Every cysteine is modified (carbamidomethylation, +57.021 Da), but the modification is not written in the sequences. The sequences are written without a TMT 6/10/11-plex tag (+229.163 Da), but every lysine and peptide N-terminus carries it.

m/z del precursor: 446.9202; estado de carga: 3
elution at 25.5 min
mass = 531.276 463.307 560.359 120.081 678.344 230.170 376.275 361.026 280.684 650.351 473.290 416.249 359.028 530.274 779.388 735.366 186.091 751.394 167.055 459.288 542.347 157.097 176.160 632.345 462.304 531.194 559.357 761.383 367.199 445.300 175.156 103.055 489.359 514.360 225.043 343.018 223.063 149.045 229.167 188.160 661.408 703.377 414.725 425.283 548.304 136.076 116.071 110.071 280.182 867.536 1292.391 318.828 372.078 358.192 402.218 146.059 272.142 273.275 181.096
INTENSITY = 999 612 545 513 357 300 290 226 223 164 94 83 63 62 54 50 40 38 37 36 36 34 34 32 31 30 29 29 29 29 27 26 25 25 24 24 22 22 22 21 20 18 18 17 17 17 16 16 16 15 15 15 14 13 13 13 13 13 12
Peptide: WDFTPSK (confidence 0.99)
Monoisotopic mass: 1337.7385 Da
Mass error: +0.2 ppm
Matched intensity: 76%
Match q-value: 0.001
From protein: V-type proton ATPase catalytic subunit A (ATP6V1A, Q90647)
Protein positions: 133-139
Taxon: Gallus gallus
Precursor neutral mass: 1337.739 Da
Residues whose order the peaks leave open: none
What each peak is: imm. F = 120.08, cleaved tag = 230.17, y3 2+ = 280.68, y1 = 376.28, b1 = 416.25, y2-H2O = 445.30, y2 = 463.31, b2 = 531.28, y3-H2O = 542.35, y3 = 560.36, a3 = 650.35, y4 = 661.41, b3 = 678.34, a4 = 751.39, b4-H2O = 761.38, b4 = 779.39

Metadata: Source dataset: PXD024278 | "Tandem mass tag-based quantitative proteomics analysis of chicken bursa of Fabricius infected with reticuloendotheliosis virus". The sample was prepared from Gallus gallus. Experimental condition: strain: specific-pathogen-free chicken; material: bursa of Fabricius; fraction: 8. Digestion enzyme: trypsin. Which instrument and fragmentation? Q Exactive Plus and HCD.